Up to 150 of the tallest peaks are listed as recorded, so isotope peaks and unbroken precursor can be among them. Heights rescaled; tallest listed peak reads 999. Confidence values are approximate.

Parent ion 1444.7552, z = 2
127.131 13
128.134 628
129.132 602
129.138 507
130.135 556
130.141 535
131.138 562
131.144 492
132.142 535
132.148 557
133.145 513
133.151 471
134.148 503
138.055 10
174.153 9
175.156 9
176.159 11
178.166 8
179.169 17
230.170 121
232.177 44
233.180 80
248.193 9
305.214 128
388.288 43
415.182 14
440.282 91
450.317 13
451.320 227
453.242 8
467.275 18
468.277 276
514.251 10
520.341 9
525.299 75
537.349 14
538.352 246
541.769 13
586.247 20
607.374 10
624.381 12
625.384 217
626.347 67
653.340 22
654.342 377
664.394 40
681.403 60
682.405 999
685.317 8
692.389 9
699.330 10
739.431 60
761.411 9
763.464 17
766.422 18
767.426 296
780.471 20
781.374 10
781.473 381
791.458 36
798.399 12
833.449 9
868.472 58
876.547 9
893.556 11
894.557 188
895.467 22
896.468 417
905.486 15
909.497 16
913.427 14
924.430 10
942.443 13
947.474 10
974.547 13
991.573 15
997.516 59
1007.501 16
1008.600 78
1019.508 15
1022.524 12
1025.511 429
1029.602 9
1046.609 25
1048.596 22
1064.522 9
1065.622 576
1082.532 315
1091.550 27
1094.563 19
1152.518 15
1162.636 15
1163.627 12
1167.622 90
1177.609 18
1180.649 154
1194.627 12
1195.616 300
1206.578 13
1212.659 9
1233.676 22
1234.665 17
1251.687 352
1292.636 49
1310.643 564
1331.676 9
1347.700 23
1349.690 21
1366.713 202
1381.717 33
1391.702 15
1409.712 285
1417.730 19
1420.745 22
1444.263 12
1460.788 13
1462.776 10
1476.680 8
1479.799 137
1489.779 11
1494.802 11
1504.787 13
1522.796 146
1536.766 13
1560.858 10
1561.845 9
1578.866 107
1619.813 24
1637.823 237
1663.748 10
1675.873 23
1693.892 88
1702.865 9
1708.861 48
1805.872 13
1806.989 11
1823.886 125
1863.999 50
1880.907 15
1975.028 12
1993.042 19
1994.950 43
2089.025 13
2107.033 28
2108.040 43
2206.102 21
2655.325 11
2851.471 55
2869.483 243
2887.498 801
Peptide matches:
1. [TMTpro]-YGELEEGIDVLDADGNLVGSSK[TMTpro] [99%]
Molecular formula: C113[13C]14H204N26[15N]4O45; Calculated monoisotopic mass: 2887.4948 Da; Matched intensity: 87%; Bonds covered: 21 of 21; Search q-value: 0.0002; Protein: Sideroflexin-5 (Sfxn5, Q8CFD0); Protein positions: 223-244; Species: Rattus norvegicus; Order not fixed by the main ion series: none
Peak identities:
682.405  y(4)
128.134  tag reporter
129.132  tag reporter
1065.622  y(8)
1310.643  b(9)
131.138  tag reporter
132.148  tag reporter
130.135  tag reporter
130.141  tag reporter
132.142  tag reporter
133.145  tag reporter
129.138  tag reporter
134.148  tag reporter
131.144  tag reporter
133.151  tag reporter
1025.511  b(6)
896.468  b(5)
781.473  y(5)
654.342  b(3)
1251.687  y(10)
1082.532  b(7)
1195.616  b(8)
767.426  b(4)
1409.712  b(10)
468.277  b(1)
538.352  y(2)
1637.823  b(12)
451.320  y(1)
625.384  y(3)
1366.713  y(11)
894.557  y(6)
1180.649  y(9)
1522.796  b(11)
1479.799  y(12)
305.214  whole tag
1823.886  b(14)
1578.866  y(13)
440.282  a(1)
1167.622  a(8)
1693.892  y(14)
1008.600  y(7)
525.299  b(2)
626.347  a(3)
739.431  a(4)
997.516  a(6)
868.472  a(5)
1863.999  y(16)
1292.636  b(9)-H2O
1708.861  b(13)
1994.950  b(16)
2108.040  b(17)
664.394  y(4)-H2O
1381.717  a(10)
1619.813  b(12)-H2O
1675.873  y(14)-H2O
1233.676  y(10)-H2O
1048.596  y(8)-NH3
1349.690  y(11)-NH3
1993.042  y(17)
1177.609  b(8)-H2O
763.464  y(5)-H2O
1007.501  b(6)-H2O
1391.702  b(10)-H2O
991.573  y(7)-NH3
1162.636  y(9)-H2O
1880.907  b(15)
415.182  internal EGID
127.131  tag reporter
1805.872  b(14)-H2O
1504.787  b(11)-H2O
1975.028  y(17)-H2O
1494.802  a(11)
1806.989  y(15)
1462.776  y(12)-NH3
607.374  y(3)-H2O
1560.858  y(13)-H2O
1064.522  b(7)-H2O
876.547  y(6)-H2O
520.341  y(2)-H2O

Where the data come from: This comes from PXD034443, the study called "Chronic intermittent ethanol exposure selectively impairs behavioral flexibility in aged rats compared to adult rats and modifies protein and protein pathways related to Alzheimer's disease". The sample was obtained from Rattus norvegicus. Conditions of this sample: material: hippocampus; time: aged (70 weeks old at start); tmt mix: ethanol gavage and water gavage rats; fraction: 14. Digestion was done with trypsin. Instrument of acquisition: Q Exactive HF.